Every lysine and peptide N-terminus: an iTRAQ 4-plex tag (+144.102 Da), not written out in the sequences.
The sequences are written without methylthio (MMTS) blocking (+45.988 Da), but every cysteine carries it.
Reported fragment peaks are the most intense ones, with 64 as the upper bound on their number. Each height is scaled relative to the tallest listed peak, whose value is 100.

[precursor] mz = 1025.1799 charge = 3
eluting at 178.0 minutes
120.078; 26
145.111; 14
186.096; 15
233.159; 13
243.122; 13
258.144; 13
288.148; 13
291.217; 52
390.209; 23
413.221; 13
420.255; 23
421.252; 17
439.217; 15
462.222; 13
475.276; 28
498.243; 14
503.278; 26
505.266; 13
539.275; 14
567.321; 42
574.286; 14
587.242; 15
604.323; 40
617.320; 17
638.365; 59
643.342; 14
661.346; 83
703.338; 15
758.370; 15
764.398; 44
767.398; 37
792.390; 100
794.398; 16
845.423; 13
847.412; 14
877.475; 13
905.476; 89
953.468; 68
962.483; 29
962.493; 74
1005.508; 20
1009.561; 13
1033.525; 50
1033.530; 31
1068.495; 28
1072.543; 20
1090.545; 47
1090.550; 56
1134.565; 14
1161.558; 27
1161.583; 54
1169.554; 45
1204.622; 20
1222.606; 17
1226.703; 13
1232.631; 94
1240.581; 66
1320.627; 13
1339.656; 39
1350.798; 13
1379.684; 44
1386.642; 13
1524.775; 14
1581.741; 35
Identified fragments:
- y1, 291.217
- y2, 420.255
- y3, 567.321
- y4, 638.365
- y5, 767.398
- y7, 953.468
- y8, 1068.495
- y9, 1169.554
- y10, 1240.581
- y11, 1339.656
- y14, 1581.741
- b4, 503.278
- b5, 604.323
- b6, 661.346
- b7, 792.390
- b8, 905.476
- b9, 962.493
- b10, 1033.530
- b11, 1090.550
- b12, 1161.583
- b13, 1232.631
- b14, 1379.684
- b6-18, 643.342
- b11-18, 1072.543
- a8, 877.475
- a13, 1204.622
Top hit: MGGLTGMLGAGAAFLGGQVATDGEEAFEK, probability 99%
Modified residues: only the fixed ones | Calculated mass: 3072.5140 Da | Error: +1.3 ppm | Share of listed intensity explained: 64% | Bond coverage: 22 of 28 | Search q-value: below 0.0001 | Source protein: Uncharacterized protein (DN052_13760, A0A2W1KD03) | Measured neutral mass: 3072.518 Da | Order not fixed by the main ion series: M1-L4, G16-Q18, G23-E24

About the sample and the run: The sample derives from Acidithiobacillus ferrooxidans ATCC 53993. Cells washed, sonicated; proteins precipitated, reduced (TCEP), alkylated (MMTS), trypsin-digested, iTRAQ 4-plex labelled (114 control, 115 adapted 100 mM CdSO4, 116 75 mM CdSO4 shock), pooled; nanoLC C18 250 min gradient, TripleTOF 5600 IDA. Protein cleavage by trypsin. The instrument was TripleTOF 5600.